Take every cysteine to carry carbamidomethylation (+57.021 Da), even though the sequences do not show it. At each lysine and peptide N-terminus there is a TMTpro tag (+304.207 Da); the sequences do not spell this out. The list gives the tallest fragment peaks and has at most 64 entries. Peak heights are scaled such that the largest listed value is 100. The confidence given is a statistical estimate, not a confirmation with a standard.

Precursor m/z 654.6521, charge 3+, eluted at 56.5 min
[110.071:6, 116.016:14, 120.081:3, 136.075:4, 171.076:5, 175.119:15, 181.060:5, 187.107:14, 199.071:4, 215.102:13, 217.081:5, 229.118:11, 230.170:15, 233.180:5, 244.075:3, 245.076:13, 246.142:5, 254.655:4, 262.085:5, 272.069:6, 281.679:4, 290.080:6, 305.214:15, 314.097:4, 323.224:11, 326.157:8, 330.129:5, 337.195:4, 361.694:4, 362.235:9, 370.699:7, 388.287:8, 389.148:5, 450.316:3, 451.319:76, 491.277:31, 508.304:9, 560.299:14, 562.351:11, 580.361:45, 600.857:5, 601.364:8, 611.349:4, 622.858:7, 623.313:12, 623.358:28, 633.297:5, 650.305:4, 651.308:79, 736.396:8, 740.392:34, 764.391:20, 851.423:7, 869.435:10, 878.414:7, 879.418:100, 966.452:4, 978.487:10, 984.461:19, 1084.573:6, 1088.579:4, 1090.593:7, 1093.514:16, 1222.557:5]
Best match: GECIDVDECEK
Reliability: near certain
Other candidates: nothing close
Elemental formula: C68[13C]14H134N16[15N]4O30S2
Explained intensity: 73%
Organism: Homo sapiens
Stretches of unproven order: none
Labelled peaks:
879.418 b5
651.308 b3
451.319 y1
580.361 y2
740.392 y3
491.277 b2
764.391 b4
984.461 y5
1093.514 b7
305.214 intact tag
187.107 int. DV-CO
215.102 int. DV
245.076 int. DE
623.313 a3
229.118 int. ID
562.351 y2-H2O
978.487 b6
869.435 y4
362.235 b1
736.396 a4
370.699 y3(2+)
851.423 y4-H2O
272.069 int. EC-H2O
290.080 int. EC
217.081 int. DE-CO
262.085 int. EC-CO
389.148 int. CID
1222.557 b8
330.129 int. DVD
633.297 b3-H2O
281.679 y2-H2O(2+)
361.694 y3-H2O(2+)
966.452 y5-H2O

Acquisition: The biological material was derived from Homo sapiens. Digested with trypsin. The fragmentation method was HCD, and the measurements were made on Orbitrap Exploris 480.